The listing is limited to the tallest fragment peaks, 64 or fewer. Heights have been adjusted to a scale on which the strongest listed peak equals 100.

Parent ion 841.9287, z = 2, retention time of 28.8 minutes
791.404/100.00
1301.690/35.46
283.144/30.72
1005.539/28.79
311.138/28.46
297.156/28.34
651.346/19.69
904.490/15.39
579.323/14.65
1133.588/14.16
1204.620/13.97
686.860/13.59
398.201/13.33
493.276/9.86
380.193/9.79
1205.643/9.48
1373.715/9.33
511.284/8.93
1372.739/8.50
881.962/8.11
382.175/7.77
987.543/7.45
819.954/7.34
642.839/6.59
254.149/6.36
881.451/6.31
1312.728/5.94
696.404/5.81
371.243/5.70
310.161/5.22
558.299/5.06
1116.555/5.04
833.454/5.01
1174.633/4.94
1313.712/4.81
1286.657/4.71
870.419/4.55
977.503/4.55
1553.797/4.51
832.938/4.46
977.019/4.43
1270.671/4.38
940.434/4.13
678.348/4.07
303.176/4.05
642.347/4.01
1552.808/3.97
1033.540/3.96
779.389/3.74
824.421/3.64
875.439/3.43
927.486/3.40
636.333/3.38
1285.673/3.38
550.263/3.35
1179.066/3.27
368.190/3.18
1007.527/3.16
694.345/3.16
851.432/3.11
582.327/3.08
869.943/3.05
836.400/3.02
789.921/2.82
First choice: FYAPAQTIPDYLAGR
How sure: 99%
Lower-ranked matches: none
Modified residues: none | Precursor error: -2.1 ppm | Explained intensity: 71% | Bonds covered: 10 of 14 | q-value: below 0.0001 | Precursor neutral mass: 1681.843 Da
Annotation: y7 (791.404), y12 (1301.690), a2 (283.144), y9 (1005.539), b2 (311.138), int(PAQ) (297.156), y12^2 (651.346), y8 (904.490), y5 (579.323), y10 (1133.588), y11 (1204.620), y13^2 (686.860), int(PAQT) (398.201), int(PAQTI) (511.284), y13 (1372.739), b3 (382.175), y9-18 (987.543), y12-17^2 (642.839), y10-18^2 (558.299), y10-17 (1116.555), precursor-18^2 (832.938), y13-17^2 (678.348), y3 (303.176), y12-18^2 (642.347), b8-17 (875.439), b5 (550.263), int(APAQ) (368.190), y6 (694.345)

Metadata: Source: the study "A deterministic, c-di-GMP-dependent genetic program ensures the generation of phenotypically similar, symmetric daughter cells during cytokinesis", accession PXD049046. The biological source of the sample is Myxococcus xanthus. The sample: material: cells; treatment: biotin 100 µM and cephalexin 35 µg/ml; time: 4 h; medium: 1% CTT liquid medium; extract: streptavidin enrichment of biotinylated proteins, on-bead tryptic digest. The proteins were cleaved with trypsin. Fragmentation by HCD; spectra measured on Orbitrap Exploris 480.